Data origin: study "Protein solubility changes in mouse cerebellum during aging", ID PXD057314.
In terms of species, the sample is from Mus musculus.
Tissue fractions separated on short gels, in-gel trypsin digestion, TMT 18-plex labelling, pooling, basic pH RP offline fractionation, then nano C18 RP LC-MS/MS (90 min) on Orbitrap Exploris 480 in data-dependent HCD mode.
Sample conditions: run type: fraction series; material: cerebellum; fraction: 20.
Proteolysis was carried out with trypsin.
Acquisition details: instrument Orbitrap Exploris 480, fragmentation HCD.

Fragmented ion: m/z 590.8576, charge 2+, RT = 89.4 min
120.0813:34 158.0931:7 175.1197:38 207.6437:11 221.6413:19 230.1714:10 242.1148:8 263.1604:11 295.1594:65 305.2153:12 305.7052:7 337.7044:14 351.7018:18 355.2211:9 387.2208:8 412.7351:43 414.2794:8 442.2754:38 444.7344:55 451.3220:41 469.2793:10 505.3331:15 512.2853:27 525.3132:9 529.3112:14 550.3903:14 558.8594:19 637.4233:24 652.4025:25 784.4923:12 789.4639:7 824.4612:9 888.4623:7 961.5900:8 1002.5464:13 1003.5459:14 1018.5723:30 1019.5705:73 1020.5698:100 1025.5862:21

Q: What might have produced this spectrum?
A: [TMTpro]-SLFPGSLR
Confidence: high

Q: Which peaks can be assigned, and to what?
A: 175.1197 = y1; 529.3112 = y5; 789.4639 = y7; 505.3331 = b2; 652.4025 = b3; 158.0931 = y1-17; 512.2853 = y5-17; 120.0813 = Imm-F; 305.2153 = tag ion

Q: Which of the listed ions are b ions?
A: b2 and b3.

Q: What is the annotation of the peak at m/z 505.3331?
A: What appears at m/z 505.3331 is b2, namely the first 2 residues (SL), charge 1+.

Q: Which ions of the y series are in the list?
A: y1, y5 and y7.

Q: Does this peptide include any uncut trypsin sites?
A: Missed sites: 0.